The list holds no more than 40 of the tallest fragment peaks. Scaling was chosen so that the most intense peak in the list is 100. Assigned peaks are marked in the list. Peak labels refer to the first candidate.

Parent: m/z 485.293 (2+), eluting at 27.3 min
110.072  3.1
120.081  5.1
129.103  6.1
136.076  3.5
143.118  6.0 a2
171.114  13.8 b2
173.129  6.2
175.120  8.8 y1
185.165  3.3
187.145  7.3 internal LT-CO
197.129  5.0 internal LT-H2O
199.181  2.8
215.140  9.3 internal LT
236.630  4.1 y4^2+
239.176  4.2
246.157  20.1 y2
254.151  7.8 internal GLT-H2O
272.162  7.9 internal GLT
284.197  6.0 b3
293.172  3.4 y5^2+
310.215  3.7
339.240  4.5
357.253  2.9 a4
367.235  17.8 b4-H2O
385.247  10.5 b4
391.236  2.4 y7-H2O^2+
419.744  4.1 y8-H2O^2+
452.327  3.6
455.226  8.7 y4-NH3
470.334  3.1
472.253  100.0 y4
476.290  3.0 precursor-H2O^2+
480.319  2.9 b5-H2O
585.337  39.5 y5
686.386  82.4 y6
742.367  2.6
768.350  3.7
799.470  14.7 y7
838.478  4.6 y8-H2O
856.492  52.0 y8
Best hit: LGLTLPEAR 0.99
Modifications: none
Chemical formula: C43H76N12O13
Explained intensity: 89%
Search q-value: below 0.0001
Protein match: Hydrogenase expression/formation protein HypD (hypD, Q72F89)
Protein positions: 303-311
Precursor neutral mass: 968.571 Da
Order not fixed by the main ion series: P6-E7

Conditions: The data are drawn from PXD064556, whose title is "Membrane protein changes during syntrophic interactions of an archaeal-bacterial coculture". Species in the dataset: Nitratidesulfovibrio vulgaris str. Hildenborough and Methanococcus maripaludis S2. Conditions of this sample: material: whole cells; medium: CCMA medium, anaerobic, 37 °C; time: stationary phase. Enzyme: trypsin. Fragmentation: HCD; instrument: Orbitrap Exploris 480.